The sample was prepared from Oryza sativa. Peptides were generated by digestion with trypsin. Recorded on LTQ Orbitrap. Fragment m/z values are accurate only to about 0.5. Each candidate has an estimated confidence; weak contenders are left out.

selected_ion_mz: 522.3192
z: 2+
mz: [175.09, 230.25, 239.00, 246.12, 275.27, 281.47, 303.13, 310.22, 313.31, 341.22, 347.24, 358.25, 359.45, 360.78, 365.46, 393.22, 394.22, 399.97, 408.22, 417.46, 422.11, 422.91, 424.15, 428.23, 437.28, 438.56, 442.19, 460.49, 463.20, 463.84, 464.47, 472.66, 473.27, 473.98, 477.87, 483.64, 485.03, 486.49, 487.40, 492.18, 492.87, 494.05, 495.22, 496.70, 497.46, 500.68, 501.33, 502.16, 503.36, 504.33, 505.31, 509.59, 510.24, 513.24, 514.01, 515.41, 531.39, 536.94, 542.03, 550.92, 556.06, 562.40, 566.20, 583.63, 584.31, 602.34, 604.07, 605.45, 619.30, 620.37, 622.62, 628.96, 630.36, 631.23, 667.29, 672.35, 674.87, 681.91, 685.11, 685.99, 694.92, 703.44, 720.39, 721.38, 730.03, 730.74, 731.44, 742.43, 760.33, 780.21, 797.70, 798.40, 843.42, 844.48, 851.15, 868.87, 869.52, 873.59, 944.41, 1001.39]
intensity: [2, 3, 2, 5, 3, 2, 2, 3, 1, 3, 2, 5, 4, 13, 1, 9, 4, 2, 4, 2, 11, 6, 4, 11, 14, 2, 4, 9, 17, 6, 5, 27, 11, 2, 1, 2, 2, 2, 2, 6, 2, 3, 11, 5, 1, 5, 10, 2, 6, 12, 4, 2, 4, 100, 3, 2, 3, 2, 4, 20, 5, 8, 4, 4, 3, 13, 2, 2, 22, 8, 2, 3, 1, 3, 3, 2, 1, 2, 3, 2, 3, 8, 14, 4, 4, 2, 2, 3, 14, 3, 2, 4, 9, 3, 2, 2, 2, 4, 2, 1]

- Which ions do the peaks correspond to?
  175.09 -> y1+ | 246.12 -> y2+ | 428.23 -> y9-H2O++ | 437.28 -> y9++ | 495.22 -> b6-H2O+ | 531.39 -> y5+ | 602.34 -> y6+ | 667.29 -> b8-H2O+ | 703.44 -> y7+ | 742.43 -> y8-H2O+ | 760.33 -> y8+ | 798.40 -> b9+ | 869.52 -> b10+ | 873.59 -> y9+

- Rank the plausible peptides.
  GLLGTAATIAR (99%)

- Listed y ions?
  y1, y2, y5, y6, y7, y8 and y9.